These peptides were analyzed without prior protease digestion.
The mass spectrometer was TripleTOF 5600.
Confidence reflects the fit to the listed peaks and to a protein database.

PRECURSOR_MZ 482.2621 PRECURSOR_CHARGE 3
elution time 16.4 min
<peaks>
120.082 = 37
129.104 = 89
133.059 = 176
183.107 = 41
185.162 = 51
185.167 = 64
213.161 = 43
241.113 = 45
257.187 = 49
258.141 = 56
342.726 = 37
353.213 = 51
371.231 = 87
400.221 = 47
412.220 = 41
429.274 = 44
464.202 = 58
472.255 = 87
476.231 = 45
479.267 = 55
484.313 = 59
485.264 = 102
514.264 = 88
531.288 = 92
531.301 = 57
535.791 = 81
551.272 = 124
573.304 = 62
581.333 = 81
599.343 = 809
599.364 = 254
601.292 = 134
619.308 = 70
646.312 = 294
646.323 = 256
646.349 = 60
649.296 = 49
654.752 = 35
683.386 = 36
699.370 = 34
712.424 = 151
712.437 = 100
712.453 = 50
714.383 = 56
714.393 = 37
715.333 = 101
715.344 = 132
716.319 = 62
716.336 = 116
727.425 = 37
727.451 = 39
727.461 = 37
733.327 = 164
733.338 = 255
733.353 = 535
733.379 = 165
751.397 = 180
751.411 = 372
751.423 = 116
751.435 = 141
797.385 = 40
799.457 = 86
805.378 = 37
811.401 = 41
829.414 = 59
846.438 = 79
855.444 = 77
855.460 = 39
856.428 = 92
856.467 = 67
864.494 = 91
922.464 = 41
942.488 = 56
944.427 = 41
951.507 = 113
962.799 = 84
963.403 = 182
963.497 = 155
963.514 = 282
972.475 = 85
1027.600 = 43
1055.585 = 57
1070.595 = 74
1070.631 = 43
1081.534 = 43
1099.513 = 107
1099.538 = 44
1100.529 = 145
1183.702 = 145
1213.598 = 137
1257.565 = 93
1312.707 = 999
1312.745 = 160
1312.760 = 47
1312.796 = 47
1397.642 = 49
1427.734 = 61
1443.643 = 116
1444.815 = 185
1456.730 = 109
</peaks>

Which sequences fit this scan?
1. KELLDISDRLEN - 0.99

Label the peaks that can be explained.
1312.707 is b11, 599.343 is b5, 733.353 is y6, 646.312 is y5, 133.059 is y1, 712.424 is b6, 1183.702 is b10, 715.333 is y6-H2O, 531.288 is y4, 514.264 is y4-NH3, 371.231 is b3, 472.255 is int(ISDR), 799.457 is b7, 581.333 is b5-H2O, 535.791 is b9^2+, 846.438 is y7, 1070.595 is b9, 716.319 is y6-NH3, 829.414 is y7-NH3, 484.313 is b4, 258.141 is b2, 353.213 is b3-H2O, 400.221 is b7^2+, 241.113 is b2-NH3, 944.427 is y8-NH3

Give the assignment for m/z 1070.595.
The peak at m/z 1070.595 is assigned to b9, which represents the first 9 residues (KELLDISDR), charge 1+.

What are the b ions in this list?
b2, b3, b4, b5, b6, b7, b9, b10 and b11.